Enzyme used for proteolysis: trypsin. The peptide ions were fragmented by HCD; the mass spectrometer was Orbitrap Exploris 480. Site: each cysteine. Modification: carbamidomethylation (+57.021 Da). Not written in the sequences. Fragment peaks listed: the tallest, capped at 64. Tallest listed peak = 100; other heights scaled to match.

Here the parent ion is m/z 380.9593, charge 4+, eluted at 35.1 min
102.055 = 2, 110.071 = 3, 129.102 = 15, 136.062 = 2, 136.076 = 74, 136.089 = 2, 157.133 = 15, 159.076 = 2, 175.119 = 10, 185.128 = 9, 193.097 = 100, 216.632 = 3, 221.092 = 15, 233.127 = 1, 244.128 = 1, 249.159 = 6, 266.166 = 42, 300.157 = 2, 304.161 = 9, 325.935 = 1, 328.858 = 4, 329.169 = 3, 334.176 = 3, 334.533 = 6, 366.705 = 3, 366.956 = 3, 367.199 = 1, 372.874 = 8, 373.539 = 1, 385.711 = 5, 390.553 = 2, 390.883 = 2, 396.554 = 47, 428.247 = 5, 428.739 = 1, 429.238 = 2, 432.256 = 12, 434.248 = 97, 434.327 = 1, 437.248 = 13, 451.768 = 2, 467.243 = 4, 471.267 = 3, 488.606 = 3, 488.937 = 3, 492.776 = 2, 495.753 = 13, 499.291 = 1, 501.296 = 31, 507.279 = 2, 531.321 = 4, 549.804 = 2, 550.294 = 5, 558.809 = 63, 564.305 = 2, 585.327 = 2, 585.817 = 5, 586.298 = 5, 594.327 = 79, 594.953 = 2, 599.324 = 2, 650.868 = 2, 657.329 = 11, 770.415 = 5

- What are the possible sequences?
  GYLADKARDVKER 99%

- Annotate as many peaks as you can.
  102.055  immonium E
136.076  immonium Y
157.133  internal LA-CO
175.119  y1
185.128  internal LA
193.097  a2
216.632  y3^2
221.092  b2
244.128  internal DK
266.166  y4^2
300.157  internal LAD
304.161  y2
334.176  b3
334.533  y8^3
366.705  y12^4
366.956  y12^4 iso1
372.874  y9^3
396.554  y10^3
428.247  y7-H2O^2
428.739  y7-NH3^2
429.238  b8-H2O^2
432.256  y3
434.248  y11^3
437.248  y7^2
471.267  internal DKAR
488.606  y12^3
488.937  y12^3 iso1
495.753  b9^2
501.296  y8^2
531.321  y4
549.804  y9-H2O^2
550.294  y9-NH3^2
558.809  y9^2
585.327  y10-H2O^2
585.817  y10-NH3^2
594.327  y10^2
650.868  y11^2